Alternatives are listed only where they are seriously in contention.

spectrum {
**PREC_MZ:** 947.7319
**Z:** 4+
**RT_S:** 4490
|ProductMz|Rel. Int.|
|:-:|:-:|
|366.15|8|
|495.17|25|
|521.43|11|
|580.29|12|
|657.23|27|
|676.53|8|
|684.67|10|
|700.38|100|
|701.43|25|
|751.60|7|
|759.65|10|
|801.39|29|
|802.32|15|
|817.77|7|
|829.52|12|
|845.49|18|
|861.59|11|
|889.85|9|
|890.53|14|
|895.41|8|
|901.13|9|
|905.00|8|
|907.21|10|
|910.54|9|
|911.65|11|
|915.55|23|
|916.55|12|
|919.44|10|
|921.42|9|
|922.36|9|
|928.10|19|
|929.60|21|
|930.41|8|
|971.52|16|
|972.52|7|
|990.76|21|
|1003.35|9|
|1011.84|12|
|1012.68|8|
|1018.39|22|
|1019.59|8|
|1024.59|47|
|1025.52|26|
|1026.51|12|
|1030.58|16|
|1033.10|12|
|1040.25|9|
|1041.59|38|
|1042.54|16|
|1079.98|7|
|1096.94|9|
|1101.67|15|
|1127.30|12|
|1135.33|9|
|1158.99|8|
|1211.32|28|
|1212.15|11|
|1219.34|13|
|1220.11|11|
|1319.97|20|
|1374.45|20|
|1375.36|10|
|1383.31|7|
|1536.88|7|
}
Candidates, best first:
- [TMTpro]-GAM[Oxidation]PPAPVPAGTPAPPGPATM[Oxidation]MPDGTLGLTPPTTER [40%]
- [TMTpro]-GAM[Oxidation]PPAPVPAGTPAPPGPATMM[Oxidation]PDGTLGLTPPTTER [20%]
Precursor neutral mass: 3786.898 Da
Peak labels (best match):
  700.38 y(6)
  801.39 y(7)
  971.52 y(9)
  1127.30 y(22)^2
  1211.32 y(24)^2
  1374.45 y(28)^2
  580.29 b(3)
  845.49 b(6)
  1041.59 b(8)
  1024.59 b(8)-NH3
  701.43 y(6) iso1
  802.32 y(7) iso1
  972.52 y(9) iso1
  1025.52 b(8)-NH3 iso1
  1042.54 b(8) iso1

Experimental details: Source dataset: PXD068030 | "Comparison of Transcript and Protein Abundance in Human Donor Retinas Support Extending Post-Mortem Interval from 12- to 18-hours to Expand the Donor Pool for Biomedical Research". Source species: Homo sapiens. Experimental condition: material: retina (macular punch inferior to fovea); mixed in multiplex: post-mortem interval 12 h and 18 h, 7 donors; fraction: high pH fraction 24% acetonitrile. The peptides come from proteins digested with trypsin. MS instrument: Orbitrap Eclipse | fragmentation: CID. Expect fragment mass errors of up to 0.5 m/z.